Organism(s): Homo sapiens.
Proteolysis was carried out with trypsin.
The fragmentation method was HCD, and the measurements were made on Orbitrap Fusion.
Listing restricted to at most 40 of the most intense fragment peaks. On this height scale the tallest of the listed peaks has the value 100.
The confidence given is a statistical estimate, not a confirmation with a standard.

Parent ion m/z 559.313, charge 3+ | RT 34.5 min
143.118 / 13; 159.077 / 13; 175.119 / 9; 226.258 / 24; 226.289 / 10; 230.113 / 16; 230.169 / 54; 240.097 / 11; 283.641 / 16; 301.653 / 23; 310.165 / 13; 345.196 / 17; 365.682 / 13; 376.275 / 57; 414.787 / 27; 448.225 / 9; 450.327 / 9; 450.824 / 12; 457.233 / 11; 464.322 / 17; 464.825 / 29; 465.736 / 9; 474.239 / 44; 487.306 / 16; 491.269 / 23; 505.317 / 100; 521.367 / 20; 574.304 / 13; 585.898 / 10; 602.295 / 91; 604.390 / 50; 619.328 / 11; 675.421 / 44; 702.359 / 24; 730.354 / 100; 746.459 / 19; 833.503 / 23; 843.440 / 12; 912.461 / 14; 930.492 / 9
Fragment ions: [(376.275, "y1"), (505.317, "y2"), (604.390, "y3"), (675.421, "y4"), (746.459, "y5"), (345.196, "b1"), (474.239, "b2"), (602.295, "b3"), (730.354, "b4"), (843.440, "b5"), (487.306, "y2-H2O"), (912.461, "b6-H2O"), (574.304, "a3"), (702.359, "a4"), (159.077, "int. SA"), (230.113, "int. SAA"), (230.169, "cleaved tag")]
Sequence: [TMT6plex]-DEQQISAAVEK[TMT6plex]
Reliability: 99%
Molecular formula: C66[13C]8H124N16[15N]2O25
Theoretical neutral mass: 1674.9194 Da
Matched intensity: 66%
From protein: Hydroxysteroid dehydrogenase-like protein 2 (HSDL2, Q6YN16)
Location: 77-87
Taxon: Homo sapiens
Precursor neutral mass: 1674.917 Da
Stretches of unproven order: none